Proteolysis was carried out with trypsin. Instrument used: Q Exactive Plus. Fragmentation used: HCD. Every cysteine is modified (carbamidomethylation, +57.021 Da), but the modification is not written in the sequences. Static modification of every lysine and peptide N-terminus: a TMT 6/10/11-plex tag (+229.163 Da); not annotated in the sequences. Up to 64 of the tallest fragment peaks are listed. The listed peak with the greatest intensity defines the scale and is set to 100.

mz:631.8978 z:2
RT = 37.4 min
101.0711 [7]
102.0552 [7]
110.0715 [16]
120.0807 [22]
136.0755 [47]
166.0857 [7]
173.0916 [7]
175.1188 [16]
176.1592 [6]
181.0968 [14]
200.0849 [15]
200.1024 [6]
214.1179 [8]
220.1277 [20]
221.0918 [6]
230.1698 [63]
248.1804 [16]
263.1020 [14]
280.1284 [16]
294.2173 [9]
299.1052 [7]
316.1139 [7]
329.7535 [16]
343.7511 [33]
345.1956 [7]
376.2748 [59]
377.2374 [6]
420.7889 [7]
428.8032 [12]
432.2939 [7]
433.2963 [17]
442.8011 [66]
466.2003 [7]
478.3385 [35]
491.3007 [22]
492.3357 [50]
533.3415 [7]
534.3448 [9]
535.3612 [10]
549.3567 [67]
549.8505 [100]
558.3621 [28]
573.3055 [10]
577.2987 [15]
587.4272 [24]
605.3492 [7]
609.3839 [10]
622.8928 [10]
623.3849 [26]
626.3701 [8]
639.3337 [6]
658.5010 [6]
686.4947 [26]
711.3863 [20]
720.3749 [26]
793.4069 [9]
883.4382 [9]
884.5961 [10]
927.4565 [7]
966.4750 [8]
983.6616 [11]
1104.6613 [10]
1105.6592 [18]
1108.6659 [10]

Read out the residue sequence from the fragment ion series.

For the precursor at m/z 631.8978 in charge state 2+, the neutral mass is 1261.781 Da.

For the y series, read from the C-terminus and start from water plus a proton (19.018):
y1 166.0857: +147.0679 = F
y2 280.1284: +114.0427 = N
y? 577.2987: +297.1703 = a gap that this step does not resolve
Remainder from the last y ion to MH+: 685.49 = a gap that fits K(+229.16) + V, after taking off the terminal +229.16 (order open)

b ions, from the N-terminus, starting at a proton (1.007):
b1 587.4272: +586.4199 = K(+229.16) with the terminal +229.16
b2 686.4947: +99.0675 = V
b4 884.5961: +198.1014 = a gap that fits P + T (order open)
b5 983.6616: +99.0655 = V
Gap between the last b ion and the whole peptide (MH+, less water): 261.12 = a gap that fits F + N (order open)

Together the steps give KV<gap 198.1014>VNF, with each open stretch written as its mass.

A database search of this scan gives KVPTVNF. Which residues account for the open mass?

198.1014 = PT (calculated 198.100)
The peptide's calculated mass is 1261.780 Da.

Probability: 0.90
Ions assigned:
166.0857: y1
280.1284: y2
577.2987: y5
587.4272: b1
686.4947: b2
884.5961: b4
442.8011: b4^2+
983.6616: b5
492.3357: b5^2+
549.3567: b6^2+
263.1020: y2-17
658.5010: a2
622.8928: p-18^2+
623.3849: p-17^2+
120.0807: imm(F)
230.1698: cleaved tag